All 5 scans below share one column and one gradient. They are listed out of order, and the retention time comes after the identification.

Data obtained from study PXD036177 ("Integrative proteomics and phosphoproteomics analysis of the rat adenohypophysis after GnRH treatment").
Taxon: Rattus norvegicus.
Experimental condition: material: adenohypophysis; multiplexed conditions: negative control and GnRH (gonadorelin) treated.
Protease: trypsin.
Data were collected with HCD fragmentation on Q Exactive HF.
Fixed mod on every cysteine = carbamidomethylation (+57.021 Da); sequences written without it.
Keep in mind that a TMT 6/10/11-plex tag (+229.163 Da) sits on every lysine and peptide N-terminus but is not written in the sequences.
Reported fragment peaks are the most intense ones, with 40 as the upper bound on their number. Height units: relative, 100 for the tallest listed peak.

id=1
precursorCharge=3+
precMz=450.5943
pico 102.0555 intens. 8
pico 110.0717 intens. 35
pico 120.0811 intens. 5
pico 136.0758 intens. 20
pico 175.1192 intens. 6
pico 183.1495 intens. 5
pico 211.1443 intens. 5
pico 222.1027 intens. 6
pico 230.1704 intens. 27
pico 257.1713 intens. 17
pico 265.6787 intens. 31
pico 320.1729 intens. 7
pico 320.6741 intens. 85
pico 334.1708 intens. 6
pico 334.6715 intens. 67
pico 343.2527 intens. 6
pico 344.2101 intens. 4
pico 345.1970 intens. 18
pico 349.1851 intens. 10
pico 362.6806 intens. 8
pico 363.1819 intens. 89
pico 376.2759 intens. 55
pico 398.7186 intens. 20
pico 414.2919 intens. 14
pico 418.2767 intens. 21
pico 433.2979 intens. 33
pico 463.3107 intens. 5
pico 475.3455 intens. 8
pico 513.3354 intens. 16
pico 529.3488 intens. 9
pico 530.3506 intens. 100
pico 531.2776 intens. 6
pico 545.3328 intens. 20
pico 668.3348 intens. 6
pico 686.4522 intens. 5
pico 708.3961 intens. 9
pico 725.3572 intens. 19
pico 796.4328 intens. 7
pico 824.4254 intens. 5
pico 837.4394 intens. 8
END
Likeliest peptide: IAMYEHK (0.99)
Ion assignments:
376.2759	y1
110.0717	immonium H
230.1704	tag ion
136.0758	immonium Y
545.3328	b3
257.1713	y2++
513.3354	y2
414.2919	b2
708.3961	b4
837.4394	b5
102.0555	immonium E
343.2527	b1
Retention time: 26.5 min

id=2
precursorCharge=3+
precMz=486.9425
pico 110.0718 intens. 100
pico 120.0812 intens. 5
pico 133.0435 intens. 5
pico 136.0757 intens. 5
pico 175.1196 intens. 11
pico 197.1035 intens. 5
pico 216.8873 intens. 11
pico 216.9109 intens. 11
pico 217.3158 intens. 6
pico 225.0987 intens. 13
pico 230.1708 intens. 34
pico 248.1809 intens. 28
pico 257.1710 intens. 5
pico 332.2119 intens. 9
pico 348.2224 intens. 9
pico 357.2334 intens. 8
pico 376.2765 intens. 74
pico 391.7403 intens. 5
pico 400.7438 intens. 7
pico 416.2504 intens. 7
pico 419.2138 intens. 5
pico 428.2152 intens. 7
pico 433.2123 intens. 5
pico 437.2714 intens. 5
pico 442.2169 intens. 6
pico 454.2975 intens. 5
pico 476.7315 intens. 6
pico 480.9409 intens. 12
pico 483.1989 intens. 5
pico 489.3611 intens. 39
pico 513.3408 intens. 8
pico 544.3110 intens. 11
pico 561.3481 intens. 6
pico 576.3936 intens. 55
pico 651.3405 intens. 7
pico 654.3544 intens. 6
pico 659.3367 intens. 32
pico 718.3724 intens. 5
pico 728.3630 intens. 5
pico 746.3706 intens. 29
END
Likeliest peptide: WQN(+0.98)SHSIK (0.98)
Ion assignments:
110.0718	immonium H
376.2765	y1
576.3936	y3
489.3611	y2
230.1708	tag ion
659.3367	b3
746.3706	b4
225.0987	int. SH
480.9409	parent-H2O+++
544.3110	b2
348.2224	y4-H2O++
357.2334	y4++
400.7438	y5++
416.2504	b1
442.2169	b5++
476.7315	b6-H2O++
197.1035	int. SH-CO
728.3630	b4-H2O
391.7403	y5-H2O++
718.3724	a4
433.2123	b5-H2O++
Retention time: 26.2 min

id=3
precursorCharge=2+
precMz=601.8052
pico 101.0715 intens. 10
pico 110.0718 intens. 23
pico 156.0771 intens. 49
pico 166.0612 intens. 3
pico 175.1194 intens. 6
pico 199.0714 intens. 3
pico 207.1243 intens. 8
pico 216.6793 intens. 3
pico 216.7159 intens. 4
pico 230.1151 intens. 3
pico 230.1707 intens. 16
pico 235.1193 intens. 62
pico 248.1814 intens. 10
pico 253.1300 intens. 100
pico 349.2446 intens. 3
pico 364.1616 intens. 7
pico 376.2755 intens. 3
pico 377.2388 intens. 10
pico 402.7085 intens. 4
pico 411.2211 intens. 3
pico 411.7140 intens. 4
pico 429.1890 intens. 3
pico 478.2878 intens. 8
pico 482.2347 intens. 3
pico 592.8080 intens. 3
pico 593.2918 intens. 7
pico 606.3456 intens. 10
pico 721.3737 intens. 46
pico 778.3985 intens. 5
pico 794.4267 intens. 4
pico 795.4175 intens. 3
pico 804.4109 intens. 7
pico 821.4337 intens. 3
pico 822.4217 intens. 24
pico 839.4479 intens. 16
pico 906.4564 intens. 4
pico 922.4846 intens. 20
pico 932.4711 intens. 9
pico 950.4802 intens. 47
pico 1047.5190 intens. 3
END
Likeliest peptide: FTQDTQPH (0.99)
Ion assignments:
253.1300	y2
235.1193	y2-H2O
156.0771	y1
950.4802	b6
721.3737	b4
822.4217	b5
110.0718	immonium H
922.4846	a6
230.1707	tag ion
101.0715	immonium Q
377.2388	b1
606.3456	b3
932.4711	b6-H2O
478.2878	b2
804.4109	b5-H2O
593.2918	parent-NH3++
364.1616	y3-NH3
794.4267	a5
230.1151	int. TQ
349.2446	a1
482.2347	y4
Retention time: 18.4 min

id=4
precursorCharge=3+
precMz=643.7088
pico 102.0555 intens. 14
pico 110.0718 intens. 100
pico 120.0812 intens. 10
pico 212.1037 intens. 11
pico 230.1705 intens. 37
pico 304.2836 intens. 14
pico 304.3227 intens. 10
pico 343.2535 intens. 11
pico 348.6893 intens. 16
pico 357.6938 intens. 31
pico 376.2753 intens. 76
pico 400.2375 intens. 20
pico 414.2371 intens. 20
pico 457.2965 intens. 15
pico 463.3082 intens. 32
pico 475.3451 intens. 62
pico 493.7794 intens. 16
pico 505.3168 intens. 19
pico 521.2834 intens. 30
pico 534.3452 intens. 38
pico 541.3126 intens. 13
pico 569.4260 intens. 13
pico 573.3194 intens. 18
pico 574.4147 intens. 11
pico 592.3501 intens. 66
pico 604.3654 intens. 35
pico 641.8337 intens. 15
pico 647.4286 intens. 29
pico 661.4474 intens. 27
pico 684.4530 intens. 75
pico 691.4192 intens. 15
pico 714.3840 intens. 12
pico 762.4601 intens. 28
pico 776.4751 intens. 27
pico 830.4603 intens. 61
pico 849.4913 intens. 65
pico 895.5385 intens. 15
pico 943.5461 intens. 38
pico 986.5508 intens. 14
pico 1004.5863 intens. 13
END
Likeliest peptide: NIFPEIHSDLASK (0.90)
Ion assignments:
110.0718	immonium H
376.2753	y1
849.4913	y6
830.4603	b5
534.3452	y3
943.5461	b6
230.1705	tag ion
604.3654	b3
463.3082	y2
647.4286	y4
762.4601	y5
493.7794	y7++
457.2965	b2
641.8337	b9++
102.0555	immonium E
986.5508	y7
541.3126	y8-H2O++
120.0812	immonium F
Retention time: 44.4 min

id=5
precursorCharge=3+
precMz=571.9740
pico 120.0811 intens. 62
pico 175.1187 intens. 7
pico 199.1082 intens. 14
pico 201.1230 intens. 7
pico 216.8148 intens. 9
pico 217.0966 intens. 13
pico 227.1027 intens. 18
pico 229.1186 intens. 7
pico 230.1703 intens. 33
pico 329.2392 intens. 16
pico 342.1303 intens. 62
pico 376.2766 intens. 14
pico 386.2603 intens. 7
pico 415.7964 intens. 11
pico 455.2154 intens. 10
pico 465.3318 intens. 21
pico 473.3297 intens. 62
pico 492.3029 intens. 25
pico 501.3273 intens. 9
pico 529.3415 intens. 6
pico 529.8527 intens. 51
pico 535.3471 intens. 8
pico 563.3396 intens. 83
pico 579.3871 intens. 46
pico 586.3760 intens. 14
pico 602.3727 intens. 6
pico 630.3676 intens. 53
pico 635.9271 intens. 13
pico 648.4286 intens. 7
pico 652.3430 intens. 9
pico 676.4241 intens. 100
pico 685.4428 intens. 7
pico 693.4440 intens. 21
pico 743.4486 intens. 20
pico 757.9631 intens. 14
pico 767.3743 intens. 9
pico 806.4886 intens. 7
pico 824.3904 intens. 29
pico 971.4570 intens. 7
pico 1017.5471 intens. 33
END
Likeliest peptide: TVAEIFGN(+0.98)SNYLR (0.95)
Ion assignments:
120.0811	immonium F
473.3297	a3
630.3676	b4
230.1703	tag ion
824.3904	y7
743.4486	b5
501.3273	b3
767.3743	y6
652.3430	y5
175.1187	y1
971.4570	y8
602.3727	a4
Retention time: 47.5 min